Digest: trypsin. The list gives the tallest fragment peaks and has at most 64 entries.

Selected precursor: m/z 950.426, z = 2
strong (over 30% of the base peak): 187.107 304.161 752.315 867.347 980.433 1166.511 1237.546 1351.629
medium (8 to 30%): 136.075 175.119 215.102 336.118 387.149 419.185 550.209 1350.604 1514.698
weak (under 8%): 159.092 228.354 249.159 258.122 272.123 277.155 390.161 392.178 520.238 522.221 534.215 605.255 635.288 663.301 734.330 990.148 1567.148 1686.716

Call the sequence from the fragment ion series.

The precursor ion (m/z 950.426, charge 2+) has a neutral mass of 1898.837 Da.

Beginning at water plus a proton (19.018), read the y ions from the C-terminus:
y1 175.119: +156.101 = R
y2 304.161: +129.042 = E
y3 419.185: +115.024 = D
y4 534.215: +115.030 = D
y5 605.255: +71.040 = A
y6 752.315: +147.060 = F
y7 867.347: +115.032 = D
y8 980.433: +113.086 = L/I
y9 1166.511: +186.078 = W
y10 1237.546: +71.035 = A
What is left from the last y ion to MH+: 662.30 = a gap, not read here

b-ion ladder, read starting at the N-terminus, from a single proton (1.007):
b2 215.102: +214.095 = possibly D + V (order not shown)
b3 272.123: +57.021 = G
b4 387.149: +115.026 = D
b5 550.209: +163.060 = Y
b6 663.301: +113.092 = L/I
b7 734.330: +71.029 = A

So far the sequence reads <gap 214.095>GDYLAWLDFADDER, with masses in place of the unread parts. L stands for leucine or isoleucine, which have the same mass.

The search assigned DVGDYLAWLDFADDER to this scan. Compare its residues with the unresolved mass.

214.095 = DV (calculated 214.095)
Whole peptide: calculated 1898.832 Da, measured 1898.837.

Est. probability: 99%
Explained peaks: {"175.12": "y1", "304.16": "y2", "419.19": "y3", "534.22": "y4", "605.26": "y5", "752.32": "y6", "867.35": "y7", "980.43": "y8", "1166.51": "y9", "1237.55": "y10", "215.10": "b2", "272.12": "b3", "387.15": "b4", "550.21": "b5", "663.30": "b6", "734.33": "b7", "187.11": "a2", "522.22": "a5", "249.16": "int YL-CO", "258.12": "int AW", "277.16": "int YL", "336.12": "int GDY", "392.18": "int DYL", "136.08": "Y immonium", "159.09": "W immonium"}